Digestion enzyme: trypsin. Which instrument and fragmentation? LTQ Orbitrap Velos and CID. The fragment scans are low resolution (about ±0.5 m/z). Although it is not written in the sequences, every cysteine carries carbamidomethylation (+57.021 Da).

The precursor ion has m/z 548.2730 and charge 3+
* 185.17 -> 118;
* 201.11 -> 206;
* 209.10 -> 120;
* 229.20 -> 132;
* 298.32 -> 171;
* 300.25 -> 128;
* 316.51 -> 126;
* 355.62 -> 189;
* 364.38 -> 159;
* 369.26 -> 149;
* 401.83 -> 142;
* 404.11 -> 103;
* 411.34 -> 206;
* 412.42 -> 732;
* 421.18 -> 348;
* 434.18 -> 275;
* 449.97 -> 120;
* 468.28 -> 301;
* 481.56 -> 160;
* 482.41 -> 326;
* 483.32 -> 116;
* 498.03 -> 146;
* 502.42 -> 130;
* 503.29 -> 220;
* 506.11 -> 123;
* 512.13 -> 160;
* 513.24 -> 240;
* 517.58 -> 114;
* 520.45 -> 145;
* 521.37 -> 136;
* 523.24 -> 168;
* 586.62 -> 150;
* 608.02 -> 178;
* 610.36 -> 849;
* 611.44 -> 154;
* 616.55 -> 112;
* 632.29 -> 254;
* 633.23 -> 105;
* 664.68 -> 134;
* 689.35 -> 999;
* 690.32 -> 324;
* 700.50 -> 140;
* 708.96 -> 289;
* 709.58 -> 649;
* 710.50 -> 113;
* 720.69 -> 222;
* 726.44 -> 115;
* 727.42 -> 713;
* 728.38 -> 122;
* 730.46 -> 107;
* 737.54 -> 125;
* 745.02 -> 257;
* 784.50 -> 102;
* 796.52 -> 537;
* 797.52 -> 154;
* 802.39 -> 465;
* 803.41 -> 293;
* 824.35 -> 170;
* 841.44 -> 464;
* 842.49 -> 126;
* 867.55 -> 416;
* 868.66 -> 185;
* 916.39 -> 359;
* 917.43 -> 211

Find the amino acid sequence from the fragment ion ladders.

A neutral mass of 1641.797 Da follows from the precursor at m/z 548.2730 with charge 3+.

Beginning at water plus a proton (19.018), read the y ions from the C-terminus:
y 185.17: +166.15 = an unread stretch
y 298.32: +113.15 = L/I
y 412.42: +114.10 = N
y 727.42: +315.00 = tentatively E + W, order unknown
y 841.44: +114.02 = N
From: last y ion; to: whole peptide (MH+); difference: 801.36 = an unread stretch

Beginning at a proton (1.007), read the b ions from the N-terminus:
b2 209.10: +208.09 = tentatively A + H, order unknown
b4 503.29: +294.19 = tentatively F + F, or F + M(+15.99), or M + Y, or M(+15.99) + M(+15.99), order unknown
b5 632.29: +129.00 = E
b6 689.35: +57.06 = G
b7 802.39: +113.04 = L/I
b8 916.39: +114.00 = N

The steps fix [208.09 Da][294.19 Da]EGLN[315.00 Da]NL[166.15 Da], where a mass stands for residues that they leave open. L is written for L/I.

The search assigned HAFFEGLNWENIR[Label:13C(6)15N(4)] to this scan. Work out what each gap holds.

208.09 Da is HA, whose residues add up to 208.096.
294.19 Da is FF, whose residues add up to 294.137.
315.00 Da is WE, whose residues add up to 315.122.
166.15 Da is R[Label:13C(6)15N(4)], whose residues add up to 166.109.
The whole peptide comes to 1641.793 Da, against 1641.797 measured.

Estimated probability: 0.99
Fragment matches: y1 185.17 | y2 298.32 | y3 412.42 | y5 727.42 | y5++ 364.38 | y6 841.44 | y6++ 421.18 | b2 209.10 | b4 503.29 | b5 632.29 | b6 689.35 | b7 802.39 | b7++ 401.83 | b8 916.39 | b10++ 616.55 | b5 iso1 633.23 | b6 iso1 690.32 | y5 iso1 728.38 | b7 iso1 803.41 | y6 iso1 842.49 | b8 iso1 917.43